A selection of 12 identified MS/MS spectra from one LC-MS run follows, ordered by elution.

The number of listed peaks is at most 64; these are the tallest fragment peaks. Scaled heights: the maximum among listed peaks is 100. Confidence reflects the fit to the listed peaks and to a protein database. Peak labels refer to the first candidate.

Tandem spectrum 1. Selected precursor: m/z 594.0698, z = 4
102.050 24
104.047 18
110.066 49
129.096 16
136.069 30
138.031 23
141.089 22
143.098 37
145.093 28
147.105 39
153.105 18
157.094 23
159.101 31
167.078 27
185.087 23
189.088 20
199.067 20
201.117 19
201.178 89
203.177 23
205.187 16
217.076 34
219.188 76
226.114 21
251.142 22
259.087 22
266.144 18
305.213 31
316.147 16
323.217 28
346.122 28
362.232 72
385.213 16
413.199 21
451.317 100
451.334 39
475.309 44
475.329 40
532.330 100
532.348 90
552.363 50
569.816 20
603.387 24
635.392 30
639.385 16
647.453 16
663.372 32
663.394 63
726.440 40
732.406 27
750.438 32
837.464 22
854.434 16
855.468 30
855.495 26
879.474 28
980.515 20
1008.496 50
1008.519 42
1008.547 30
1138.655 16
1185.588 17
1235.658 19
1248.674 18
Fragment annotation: 451.32 y1 +K(itraq8); 552.36 y2 +T; 639.39 y3 +S; 726.44 y4 +S; 855.47 y5 +E; 569.82 y8(2+) +PSV; 362.23 b1 +(itraq8)-G; 475.31 b2 +L; 532.35 b3 +G; 663.37 b4 +M; 1008.50 b7 +SEE; 837.46 y5-18; 1248.67 y9-18; 732.41 b5-18; 316.15 int. SVE; 346.12 int. SEE; 413.20 int. PSVE; 305.21 intact tag
Peptide candidates:
1. (itraq8)-GLGMSEEVQPSVESSTK(itraq8): confident
Bond coverage: 11 of 16
Organism: Arachis hypogaea

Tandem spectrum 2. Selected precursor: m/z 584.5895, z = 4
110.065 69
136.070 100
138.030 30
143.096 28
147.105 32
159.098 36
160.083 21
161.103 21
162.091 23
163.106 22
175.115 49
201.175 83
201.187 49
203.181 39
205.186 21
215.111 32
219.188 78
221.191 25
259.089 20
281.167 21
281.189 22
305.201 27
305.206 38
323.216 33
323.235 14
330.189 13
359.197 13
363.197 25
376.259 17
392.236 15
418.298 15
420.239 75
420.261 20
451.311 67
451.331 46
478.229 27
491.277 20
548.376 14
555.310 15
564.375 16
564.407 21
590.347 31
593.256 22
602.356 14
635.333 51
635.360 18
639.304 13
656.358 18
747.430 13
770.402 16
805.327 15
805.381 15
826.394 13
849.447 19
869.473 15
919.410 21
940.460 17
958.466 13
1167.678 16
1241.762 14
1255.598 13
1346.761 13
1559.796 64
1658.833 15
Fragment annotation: 451.31 y1 +K(itraq8); 564.41 y2 +L; 420.24 b1 +(itraq8)-D; 826.39 b4 +YQD; 1559.80 b8; 1658.83 b9 +V; 555.31 a2
Peptide candidates:
1. (itraq8)-DYQDDK(itraq8)ADVILK(itraq8): fairly confident
Bond coverage: 6 of 11
Organism: Arachis hypogaea

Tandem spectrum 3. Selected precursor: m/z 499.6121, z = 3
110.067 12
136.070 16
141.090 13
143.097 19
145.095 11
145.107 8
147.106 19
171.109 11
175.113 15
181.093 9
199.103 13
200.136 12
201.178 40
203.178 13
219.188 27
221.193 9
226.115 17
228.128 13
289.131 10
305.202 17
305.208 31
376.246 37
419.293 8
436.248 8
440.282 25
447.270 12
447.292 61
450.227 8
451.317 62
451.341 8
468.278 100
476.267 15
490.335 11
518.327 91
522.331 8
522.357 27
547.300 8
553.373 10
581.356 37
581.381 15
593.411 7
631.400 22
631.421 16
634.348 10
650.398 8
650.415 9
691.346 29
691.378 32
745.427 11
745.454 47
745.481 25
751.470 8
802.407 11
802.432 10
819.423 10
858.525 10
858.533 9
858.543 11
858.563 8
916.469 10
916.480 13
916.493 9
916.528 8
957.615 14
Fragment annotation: 476.27 y4; 547.30 y5 +A; 691.35 y7 +GS; 819.42 y8 +Q; 916.47 y9 +P; 468.28 b1 +(itraq8)-Y; 581.36 b2 +L; 289.13 y2-17; 450.23 y9-17(2+); 440.28 a1; 553.37 a2; 650.42 a3
Peptide candidates:
1. (itraq8)-YLPQGSAGLMR: confident
Bond coverage: 6 of 10

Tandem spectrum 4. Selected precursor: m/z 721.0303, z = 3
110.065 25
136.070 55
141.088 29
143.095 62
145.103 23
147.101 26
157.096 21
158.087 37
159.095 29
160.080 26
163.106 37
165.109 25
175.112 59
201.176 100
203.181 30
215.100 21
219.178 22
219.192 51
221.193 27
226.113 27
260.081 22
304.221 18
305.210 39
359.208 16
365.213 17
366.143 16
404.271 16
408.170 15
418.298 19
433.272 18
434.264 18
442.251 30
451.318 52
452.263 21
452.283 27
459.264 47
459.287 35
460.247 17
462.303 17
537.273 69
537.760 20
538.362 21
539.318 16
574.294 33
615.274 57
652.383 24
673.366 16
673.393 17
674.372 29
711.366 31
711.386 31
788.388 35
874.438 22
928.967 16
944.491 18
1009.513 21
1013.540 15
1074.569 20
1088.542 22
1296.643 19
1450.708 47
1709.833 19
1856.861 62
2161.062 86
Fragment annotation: 459.26 y4; 574.29 y5 +D; 673.37 y6 +V; 788.39 y7 +D; 944.49 y8 +R; 537.27 y9(2+) +E; 1450.71 y12 +YVD; 452.28 b1 +(itraq8)-F; 539.32 b2 +S; 711.37 b4 +GD; 874.44 b5 +Y; 1088.54 b7 +VD; 442.25 y4-17; 2161.06 prec
Peptide candidates:
1. (itraq8)-FSGDYVDERDVDNLGR: confident
Bond coverage: 10 of 15

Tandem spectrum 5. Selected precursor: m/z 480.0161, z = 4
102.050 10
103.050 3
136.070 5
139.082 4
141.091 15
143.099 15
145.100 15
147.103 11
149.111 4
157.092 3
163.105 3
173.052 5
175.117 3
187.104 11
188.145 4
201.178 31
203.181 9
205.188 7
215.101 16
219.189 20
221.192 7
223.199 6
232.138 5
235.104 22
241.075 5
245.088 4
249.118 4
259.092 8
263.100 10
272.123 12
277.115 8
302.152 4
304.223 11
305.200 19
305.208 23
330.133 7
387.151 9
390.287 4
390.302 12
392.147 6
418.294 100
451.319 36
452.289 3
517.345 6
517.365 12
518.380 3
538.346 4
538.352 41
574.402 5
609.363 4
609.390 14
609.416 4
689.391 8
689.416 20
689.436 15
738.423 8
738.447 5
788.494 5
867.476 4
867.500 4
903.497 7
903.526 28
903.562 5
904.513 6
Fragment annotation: 451.32 y1 +K(itraq8); 538.35 y2 +S; 609.39 y3 +A; 305.20 y3(2+); 738.42 y4 +E; 867.48 y5 +E; 418.29 b1 +(itraq8)-L; 517.37 b2 +V; 689.42 b4 +GD; 788.49 b5 +V; 903.50 b6 +D; 390.30 a1; 272.12 int. VGD; 330.13 int. DVD; 387.15 int. GDVD; 392.15 int. DFE
Peptide candidates:
1. (itraq8)-LVGDVDFEEASK(itraq8): confident
Bond coverage: 10 of 11

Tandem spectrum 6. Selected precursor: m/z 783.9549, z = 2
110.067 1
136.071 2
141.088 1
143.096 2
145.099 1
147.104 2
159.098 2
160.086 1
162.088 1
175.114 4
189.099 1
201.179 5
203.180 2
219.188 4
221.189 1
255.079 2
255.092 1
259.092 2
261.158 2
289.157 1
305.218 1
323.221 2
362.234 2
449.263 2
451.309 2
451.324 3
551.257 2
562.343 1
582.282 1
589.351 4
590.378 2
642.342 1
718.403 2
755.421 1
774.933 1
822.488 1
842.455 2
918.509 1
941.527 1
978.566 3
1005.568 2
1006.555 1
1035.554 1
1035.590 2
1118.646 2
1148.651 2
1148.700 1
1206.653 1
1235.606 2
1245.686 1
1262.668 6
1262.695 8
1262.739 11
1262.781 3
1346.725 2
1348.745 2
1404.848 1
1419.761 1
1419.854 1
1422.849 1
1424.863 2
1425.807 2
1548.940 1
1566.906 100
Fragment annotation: 589.35 y5; 718.40 y6 +E; 918.51 y8 +TV; 1118.65 y10 +LS; 362.23 b1 +(itraq8)-G; 449.26 b2 +S; 562.34 b3 +L; 1035.55 b8; 1148.65 b9 +I; 774.93 prec-18(2+)
Peptide candidates:
1. (itraq8)-GSLSTVEGILMR: fairly confident
Bond coverage: 8 of 11
Organism: Arachis hypogaea

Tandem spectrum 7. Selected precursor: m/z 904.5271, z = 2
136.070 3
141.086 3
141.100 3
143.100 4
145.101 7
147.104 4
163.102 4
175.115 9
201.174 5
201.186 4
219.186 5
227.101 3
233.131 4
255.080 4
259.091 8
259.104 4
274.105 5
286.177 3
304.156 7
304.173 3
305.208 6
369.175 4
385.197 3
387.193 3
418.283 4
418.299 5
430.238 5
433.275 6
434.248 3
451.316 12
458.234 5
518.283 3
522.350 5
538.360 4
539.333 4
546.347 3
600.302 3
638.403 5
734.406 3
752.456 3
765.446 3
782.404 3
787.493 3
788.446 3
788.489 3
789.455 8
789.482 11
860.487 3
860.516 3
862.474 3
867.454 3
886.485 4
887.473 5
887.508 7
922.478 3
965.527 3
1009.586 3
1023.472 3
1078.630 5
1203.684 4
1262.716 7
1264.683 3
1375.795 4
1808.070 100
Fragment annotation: 175.12 y1 +R; 304.16 y2 +E; 922.48 y7; 433.28 b1 +(itraq8)-Q; 546.35 b2 +I; 787.49 b4 +IQ; 788.49 b4 iso1
Peptide candidates:
1. (itraq8)-QIIQVVQYLDER: fairly confident
Bond coverage: 6 of 11
Organism: Arachis hypogaea

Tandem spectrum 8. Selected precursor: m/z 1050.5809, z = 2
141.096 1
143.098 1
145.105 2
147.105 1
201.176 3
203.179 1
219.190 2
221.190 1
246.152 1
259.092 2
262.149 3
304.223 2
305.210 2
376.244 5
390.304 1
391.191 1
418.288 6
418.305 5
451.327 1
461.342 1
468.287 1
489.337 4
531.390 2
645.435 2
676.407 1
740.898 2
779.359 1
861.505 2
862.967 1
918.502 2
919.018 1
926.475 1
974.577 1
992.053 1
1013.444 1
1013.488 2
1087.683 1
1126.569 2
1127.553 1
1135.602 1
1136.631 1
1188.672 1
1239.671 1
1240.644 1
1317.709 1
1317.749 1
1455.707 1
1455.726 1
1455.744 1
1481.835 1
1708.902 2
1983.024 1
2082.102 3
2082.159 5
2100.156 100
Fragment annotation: 262.15 y2 +SR; 391.19 y3 +E; 779.36 y7; 1013.44 y9 +SF; 1455.71 y13; 418.31 b1 +(itraq8)-L; 531.39 b2 +L; 645.44 b3 +N; 861.51 b5 +SE; 974.58 b6 +L; 1087.68 b7 +L; 390.30 a1
Peptide candidates:
1. (itraq8)-LLNSELLSFTSAEESR: fairly confident
Bond coverage: 9 of 15
Organism: Arachis hypogaea

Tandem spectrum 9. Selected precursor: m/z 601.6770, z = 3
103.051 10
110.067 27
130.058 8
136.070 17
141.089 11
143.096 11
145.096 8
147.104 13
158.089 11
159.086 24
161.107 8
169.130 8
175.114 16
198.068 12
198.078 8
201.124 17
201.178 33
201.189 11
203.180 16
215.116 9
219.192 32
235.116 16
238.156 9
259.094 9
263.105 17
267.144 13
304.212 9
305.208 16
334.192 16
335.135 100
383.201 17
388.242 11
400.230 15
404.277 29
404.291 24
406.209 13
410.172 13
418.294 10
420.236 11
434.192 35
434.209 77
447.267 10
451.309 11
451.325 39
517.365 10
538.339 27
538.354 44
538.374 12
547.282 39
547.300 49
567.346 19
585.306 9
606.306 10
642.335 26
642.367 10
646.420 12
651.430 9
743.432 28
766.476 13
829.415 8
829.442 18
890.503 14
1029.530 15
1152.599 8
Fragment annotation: 451.33 y1 +K(itraq8); 538.35 y2 +S; 651.43 y3 +I; 766.48 y4 +D; 418.29 b1 +(itraq8)-I; 890.50 b5; 1152.60 b7 +FD; 743.43 b4-18
Peptide candidates:
1. (itraq8)-IPVM(ox)EFDISK(itraq8): fairly confident
Bond coverage: 6 of 9
Organism: Arachis hypogaea

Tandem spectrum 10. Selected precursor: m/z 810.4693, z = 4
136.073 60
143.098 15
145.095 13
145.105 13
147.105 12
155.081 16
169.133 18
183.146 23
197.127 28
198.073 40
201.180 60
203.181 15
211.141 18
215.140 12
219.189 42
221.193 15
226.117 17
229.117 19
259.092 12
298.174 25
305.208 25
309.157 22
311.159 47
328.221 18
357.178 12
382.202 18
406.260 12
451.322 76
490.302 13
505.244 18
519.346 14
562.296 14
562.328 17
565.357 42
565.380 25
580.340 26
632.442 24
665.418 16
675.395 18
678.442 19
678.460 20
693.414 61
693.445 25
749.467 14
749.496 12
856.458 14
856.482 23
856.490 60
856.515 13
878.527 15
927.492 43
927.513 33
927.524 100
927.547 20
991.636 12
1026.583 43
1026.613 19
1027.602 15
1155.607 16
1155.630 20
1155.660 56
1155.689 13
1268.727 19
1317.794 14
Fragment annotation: 451.32 y1 +K(itraq8); 565.36 y2 +N; 678.44 y3 +L; 749.50 y4 +A; 878.53 y5 +E; 1317.79 y10; 580.34 b3 +(itraq8)-STS; 693.41 b4 +L; 856.48 b5 +Y; 927.51 b6 +A; 1026.58 b7 +V; 1155.63 b8 +E; 1268.73 b9 +L; 562.33 b3-18; 675.40 b4-18; 665.42 a4; 357.18 int. INE; 136.07 Imm-Y
Peptide candidates:
1. (itraq8)-STSLYAVELINEPLSPGATLEALNK(itraq8): fairly confident
Bond coverage: 13 of 24
Organism: Arachis hypogaea

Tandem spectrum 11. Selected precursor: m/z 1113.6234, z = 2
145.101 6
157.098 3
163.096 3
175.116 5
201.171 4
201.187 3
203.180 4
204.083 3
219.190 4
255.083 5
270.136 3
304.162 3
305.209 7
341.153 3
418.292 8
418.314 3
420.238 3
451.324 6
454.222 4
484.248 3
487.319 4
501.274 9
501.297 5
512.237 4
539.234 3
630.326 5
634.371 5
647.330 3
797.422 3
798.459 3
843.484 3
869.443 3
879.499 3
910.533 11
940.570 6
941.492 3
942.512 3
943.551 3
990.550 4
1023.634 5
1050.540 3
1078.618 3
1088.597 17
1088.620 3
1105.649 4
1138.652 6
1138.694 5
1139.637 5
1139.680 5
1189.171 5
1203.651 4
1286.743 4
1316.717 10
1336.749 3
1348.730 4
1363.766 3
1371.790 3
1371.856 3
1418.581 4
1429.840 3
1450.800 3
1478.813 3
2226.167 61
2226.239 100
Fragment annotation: 175.12 y1 +R; 501.27 y4 +PQT; 630.33 y5 +E; 941.49 y8 +PTI; 418.29 b1 +(itraq8)-L; 634.37 b3 +SE; 797.42 b4 +Y; 910.53 b5 +L; 1138.65 b7 +ID; 484.25 y4-17; 487.32 b2-18; 2226.17 prec; 305.21 intact tag
Peptide candidates:
1. (itraq8)-LSEYLIDFPTIEPQTR: fairly confident
Bond coverage: 9 of 15

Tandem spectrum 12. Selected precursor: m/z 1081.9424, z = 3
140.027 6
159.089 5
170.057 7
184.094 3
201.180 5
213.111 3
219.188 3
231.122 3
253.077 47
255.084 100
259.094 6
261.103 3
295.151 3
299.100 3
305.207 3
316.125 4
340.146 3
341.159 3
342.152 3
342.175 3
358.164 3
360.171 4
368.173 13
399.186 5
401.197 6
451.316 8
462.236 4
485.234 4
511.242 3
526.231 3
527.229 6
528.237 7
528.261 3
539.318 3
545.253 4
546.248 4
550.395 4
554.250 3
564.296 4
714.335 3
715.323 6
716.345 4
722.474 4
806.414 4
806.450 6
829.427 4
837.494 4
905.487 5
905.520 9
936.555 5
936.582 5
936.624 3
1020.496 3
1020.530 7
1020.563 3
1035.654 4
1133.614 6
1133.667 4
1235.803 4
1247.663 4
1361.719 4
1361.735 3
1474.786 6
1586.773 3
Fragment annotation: 451.32 y1 +K(itraq8); 550.40 y2 +V; 722.47 y4 +AT; 837.49 y5 +D; 936.56 y6 +V; 1035.65 y7 +V; 564.30 b3 +(itraq8)-SGD; 806.41 b5 +EI; 905.49 b6 +V; 1020.53 b7 +D; 1133.61 b8 +I; 1247.66 b9 +N; 1474.79 b11 +NL; 1586.77 b12-17
Peptide candidates:
1. (itraq8)-SGDEIVDINNLEEYISLVVDATVK(itraq8): confident
Bond coverage: 13 of 23

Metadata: Sample source (organism): Arachis hypogaea. Experimental condition: run type: fraction series; material: shell; extract: high-pH reversed-phase peptide fraction; itraq channels: mixed treatment conditions. Proteins were digested with trypsin. MS/MS acquired on TripleTOF 5600.